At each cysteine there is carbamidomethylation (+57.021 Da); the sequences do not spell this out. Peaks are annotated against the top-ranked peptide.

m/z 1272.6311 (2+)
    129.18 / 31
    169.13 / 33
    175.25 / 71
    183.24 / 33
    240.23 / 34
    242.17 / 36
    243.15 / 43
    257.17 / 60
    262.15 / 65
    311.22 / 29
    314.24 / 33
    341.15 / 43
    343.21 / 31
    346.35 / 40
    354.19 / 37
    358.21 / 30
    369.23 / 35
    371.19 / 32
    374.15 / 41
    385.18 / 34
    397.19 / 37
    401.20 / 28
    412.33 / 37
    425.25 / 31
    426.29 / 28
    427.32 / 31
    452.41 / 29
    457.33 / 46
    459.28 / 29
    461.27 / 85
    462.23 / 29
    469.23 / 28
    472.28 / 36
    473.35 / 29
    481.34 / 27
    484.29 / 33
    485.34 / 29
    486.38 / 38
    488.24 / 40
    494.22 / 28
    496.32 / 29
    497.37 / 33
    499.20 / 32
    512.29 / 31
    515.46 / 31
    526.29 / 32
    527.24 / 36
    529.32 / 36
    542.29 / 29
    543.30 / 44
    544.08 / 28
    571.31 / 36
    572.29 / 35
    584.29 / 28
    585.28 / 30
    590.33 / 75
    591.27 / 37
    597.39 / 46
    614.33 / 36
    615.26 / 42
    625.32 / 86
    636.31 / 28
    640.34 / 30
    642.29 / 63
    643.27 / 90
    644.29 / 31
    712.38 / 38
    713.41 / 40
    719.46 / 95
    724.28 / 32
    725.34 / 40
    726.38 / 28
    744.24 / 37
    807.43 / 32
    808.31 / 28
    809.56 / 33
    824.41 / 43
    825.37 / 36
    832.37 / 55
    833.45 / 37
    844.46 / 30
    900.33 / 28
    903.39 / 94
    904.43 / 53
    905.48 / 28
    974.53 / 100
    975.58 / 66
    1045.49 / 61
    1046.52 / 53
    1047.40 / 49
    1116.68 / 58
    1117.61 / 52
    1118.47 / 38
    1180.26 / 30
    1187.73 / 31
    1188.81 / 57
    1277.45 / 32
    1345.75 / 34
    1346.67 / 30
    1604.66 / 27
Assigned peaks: {"175.25": "y1", "262.15": "y2", "461.27": "y4", "590.33": "y5", "719.46": "y6", "832.37": "y7", "903.39": "y8", "974.53": "y9", "1045.49": "y10", "1116.68": "y11", "1187.73": "y12", "1345.75": "y14", "457.33": "b4", "571.31": "b5", "642.29": "b6", "585.28": "y12-H2O(2+)", "183.24": "b2-H2O", "311.22": "b3-H2O", "625.32": "b6-NH3", "712.38": "b7-NH3", "824.41": "b8-H2O", "462.23": "y4 iso1", "591.27": "y5 iso1", "833.45": "y7 iso1", "904.43": "y8 iso1", "975.58": "y9 iso1", "1117.61": "y11 iso1", "1346.67": "y14 iso1"}
Possible peptides: {"VTQQNASLVEESAAAAAALEEQASR": "99%"}
Molecular formula: C104H174N32O42
Error: +0.5 ppm
Matched intensity: 38%
Observed mass: 2543.248 Da
Stretches of unproven order: V1-Q4, S7-E11, S12-A13, Q22-A23

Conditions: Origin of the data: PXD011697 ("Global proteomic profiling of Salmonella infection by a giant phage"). Sampled organism(s): Salmonella phage SPN3US. Conditions of this sample: material: cells; medium: M9CA medium with glucose. Proteins were subjected to digestion with trypsin. The experiment used Orbitrap Fusion Lumos as its mass spectrometer. Fragments were measured at unit resolution, so match them within 0.5 m/z.